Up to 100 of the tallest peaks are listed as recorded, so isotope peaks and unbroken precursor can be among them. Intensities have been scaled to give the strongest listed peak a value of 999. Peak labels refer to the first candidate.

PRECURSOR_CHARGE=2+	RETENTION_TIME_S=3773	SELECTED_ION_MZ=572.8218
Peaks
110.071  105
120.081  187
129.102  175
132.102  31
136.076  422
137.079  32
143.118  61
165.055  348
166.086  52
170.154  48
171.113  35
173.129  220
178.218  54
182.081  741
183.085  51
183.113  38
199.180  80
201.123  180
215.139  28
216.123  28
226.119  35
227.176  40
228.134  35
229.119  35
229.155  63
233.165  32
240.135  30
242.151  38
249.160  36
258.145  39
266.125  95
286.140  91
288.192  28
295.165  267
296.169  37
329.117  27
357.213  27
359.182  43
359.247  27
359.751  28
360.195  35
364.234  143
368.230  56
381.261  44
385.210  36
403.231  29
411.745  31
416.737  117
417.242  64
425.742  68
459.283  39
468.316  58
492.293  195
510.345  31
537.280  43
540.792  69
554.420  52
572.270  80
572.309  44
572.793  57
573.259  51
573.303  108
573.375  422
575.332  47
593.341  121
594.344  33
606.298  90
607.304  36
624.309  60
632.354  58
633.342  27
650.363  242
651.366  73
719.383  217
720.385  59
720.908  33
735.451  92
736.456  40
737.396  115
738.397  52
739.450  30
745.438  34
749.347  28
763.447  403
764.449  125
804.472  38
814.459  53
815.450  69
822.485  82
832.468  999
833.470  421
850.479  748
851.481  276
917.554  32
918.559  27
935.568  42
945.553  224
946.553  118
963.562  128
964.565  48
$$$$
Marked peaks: y1+ 182.08, y2+ 295.17, b2+ 227.18, b3+ 364.23, b4+ 492.29, b5+ 593.34, b6+ 650.36, b7+ 763.45, b8+ 850.48, b8++ 425.74, b9+ 963.56, b5-H2O+ 575.33, b6-H2O+ 632.35, b6-NH3+ 633.34, b7-H2O+ 745.44, b8-H2O+ 832.47, b8-H2O++ 416.74, b9-H2O+ 945.55, a2+ 199.18, a7+ 735.45, a8+ 822.49, a9+ 935.57, GL-CO internal 143.12, GL internal 171.11, LS-CO internal 173.13, LS-H2O internal 183.11, LS internal 201.12, GLS-H2O internal 240.14, GLS internal 258.15, HQ internal 266.13, imm. H 110.07, imm. Y 136.08, imm. Y 13C 137.08, y1+ 13C 183.09, y2+ 13C 296.17, b8-H2O++ 13C 417.24, b5+ 13C 594.34, b6+ 13C 651.37, a7+ 13C 736.46, b7+ 13C 764.45, b8-H2O+ 13C 833.47, b8+ 13C 851.48, b9-H2O+ 13C 946.55, b9+ 13C 964.57
Interpretation: LLHQTGLSLY
Confidence in the match: secure, 99%
Formula: C53H85N13O15; Monoisotopic mass: 1143.6288 Da; Explained intensity: 67%; Cleavages seen: 8 of 9; Protein match: Ethylmalonyl-CoA decarboxylase (ECHDC1, Q9NTX5); Species: Homo sapiens

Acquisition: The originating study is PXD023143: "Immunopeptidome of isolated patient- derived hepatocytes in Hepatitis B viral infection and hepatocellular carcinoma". Taxonomy: Homo sapiens. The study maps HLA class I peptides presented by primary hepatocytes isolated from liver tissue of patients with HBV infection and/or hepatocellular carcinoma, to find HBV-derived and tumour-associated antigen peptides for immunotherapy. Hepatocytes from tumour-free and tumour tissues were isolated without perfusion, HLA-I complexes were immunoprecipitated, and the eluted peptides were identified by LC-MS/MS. The sample: extract: HLA-I bound peptides (immunoprecipitation). The peptides were analyzed without enzymatic digestion. MS instrument: Orbitrap Fusion Lumos | fragmentation: HCD.